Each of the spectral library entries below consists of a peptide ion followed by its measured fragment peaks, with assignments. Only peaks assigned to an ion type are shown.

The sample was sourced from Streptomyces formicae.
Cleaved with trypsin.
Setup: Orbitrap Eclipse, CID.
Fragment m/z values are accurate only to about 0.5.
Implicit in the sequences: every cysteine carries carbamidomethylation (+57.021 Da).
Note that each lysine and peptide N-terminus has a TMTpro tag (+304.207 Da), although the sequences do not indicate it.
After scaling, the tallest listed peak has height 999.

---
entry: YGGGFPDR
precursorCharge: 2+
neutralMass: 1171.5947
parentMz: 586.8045
peak_list:
  998.5: 999  # b7
  786.4: 538  # b5
  577.9: 400  # precursor-H2O++
  370.2: 230  # y3-NH3
  705.4: 203  # y7
  468.3: 177  # b1
  175.1: 118  # y1
  999.6: 87  # b7 isotope
  639.4: 86  # b4
  758.4: 85  # a5
  534.3: 67  # y4
  387.2: 58  # y3
  787.5: 38  # b5 isotope
  525.3: 31  # b2
  440.3: 29  # a1
  706.3: 25  # y7 isotope
  648.4: 22  # y6
Confidence: fairly high

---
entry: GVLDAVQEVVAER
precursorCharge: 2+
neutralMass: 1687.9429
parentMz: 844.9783
peak_list:
  1000.6: 999  # y9
  689.5: 739  # b4
  1228.7: 390  # y11
  1115.6: 369  # y10
  461.3: 222  # b2
  1514.9: 211  # b12
  859.5: 206  # b6
  574.5: 203  # b3
  760.5: 193  # b5
  573.4: 180  # y5
  1001.6: 169  # y9 isotope
  1314.8: 145  # b10
  836.0: 144  # precursor-H2O++
  1215.7: 140  # b9
  830.5: 137  # y7
  987.6: 114  # b7
  362.3: 99  # b1
  1327.7: 98  # y12
  1229.6: 79  # y11 isotope
  929.5: 76  # y8
  702.3: 60  # y6
  690.4: 54  # b4 isotope
  433.3: 49  # a2
  474.4: 46  # y4
  831.4: 45  # y7 isotope
  812.6: 41  # y7-H2O
Confidence: high

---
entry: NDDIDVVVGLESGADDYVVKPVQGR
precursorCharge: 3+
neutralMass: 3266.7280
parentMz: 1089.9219
peak_list:
  556.4: 999  # y5
  1356.8: 957  # b20++
  976.5: 839  # b6
  877.4: 773  # b5
  1174.6: 722  # b8
  1075.6: 715  # b7
  988.7: 617  # y6
  675.4: 552  # y9++
  732.9: 510  # y10++
  1473.8: 414  # b11
  1047.6: 393  # y17++ or a7
  1196.2: 371  # y20++
  649.3: 345  # b3
  1070.8: 339  # y7-NH3
  1803.9: 337  # b15
  878.4: 297  # b5 isotope
  1186.8: 291  # y8
  1310.7: 288  # y22++
  1349.8: 281  # y9
  1231.7: 268  # b9
  1368.2: 268  # y23++
  1794.9: 243  # y14
  1464.9: 241  # y10
  1344.7: 235  # b10
  898.0: 229  # y14++
  1076.6: 219  # b7 isotope
  1918.9: 218  # b16
  1919.9: 217  # b16 isotope
  1579.9: 193  # y11
  1187.7: 173  # y8 isotope
Confidence: high

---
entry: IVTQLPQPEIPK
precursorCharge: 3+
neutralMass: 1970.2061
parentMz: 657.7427
peak_list:
  548.4: 999  # y2
  859.6: 703  # b5
  556.9: 620  # y7++
  712.5: 500  # b10++
  1084.7: 410  # b7
  444.3: 375  # y5++
  887.6: 200  # y5
  860.6: 167  # b5 isotope
  1085.7: 154  # b7 isotope
  549.4: 143  # y2 isotope
  451.3: 71  # y1
  888.5: 59  # y5 isotope
  746.5: 59  # b4
  542.9: 53  # b7++
  613.4: 42  # y8++
  1112.7: 28  # y7
  760.9: 22  # b11++
Confidence: high